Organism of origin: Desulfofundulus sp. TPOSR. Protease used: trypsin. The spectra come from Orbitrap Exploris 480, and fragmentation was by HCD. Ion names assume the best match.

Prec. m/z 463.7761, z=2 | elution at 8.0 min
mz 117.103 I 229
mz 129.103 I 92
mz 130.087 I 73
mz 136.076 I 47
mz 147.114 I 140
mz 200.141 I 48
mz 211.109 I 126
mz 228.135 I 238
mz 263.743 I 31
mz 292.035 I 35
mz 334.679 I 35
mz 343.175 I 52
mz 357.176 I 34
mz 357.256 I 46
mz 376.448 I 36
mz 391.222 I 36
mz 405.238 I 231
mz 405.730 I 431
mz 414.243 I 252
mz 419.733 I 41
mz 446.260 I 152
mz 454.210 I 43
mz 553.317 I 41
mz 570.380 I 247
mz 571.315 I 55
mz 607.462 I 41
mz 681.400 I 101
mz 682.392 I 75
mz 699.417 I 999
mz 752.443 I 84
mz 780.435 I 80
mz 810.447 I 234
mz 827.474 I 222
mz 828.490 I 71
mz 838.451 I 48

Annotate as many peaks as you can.
m/z 147.11: y1 +K
m/z 357.26: y3 +PI
m/z 570.38: y5 +GR
m/z 699.42: y6 +E
m/z 827.47: y7 +Q
m/z 414.24: y7++
m/z 228.14: b2 +VQ
m/z 357.18: b3 +E
m/z 780.44: b7
m/z 129.10: y1-H2O
m/z 130.09: y1-NH3
m/z 681.40: y6-H2O
m/z 682.39: y6-NH3
m/z 810.45: y7-NH3
m/z 405.24: y7-H2O++
m/z 405.73: y7-NH3++
m/z 211.11: b2-NH3
m/z 200.14: a2
m/z 752.44: a7
m/z 343.18: int EGR

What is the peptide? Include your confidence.
1. VQEGRPIK, secure, 99%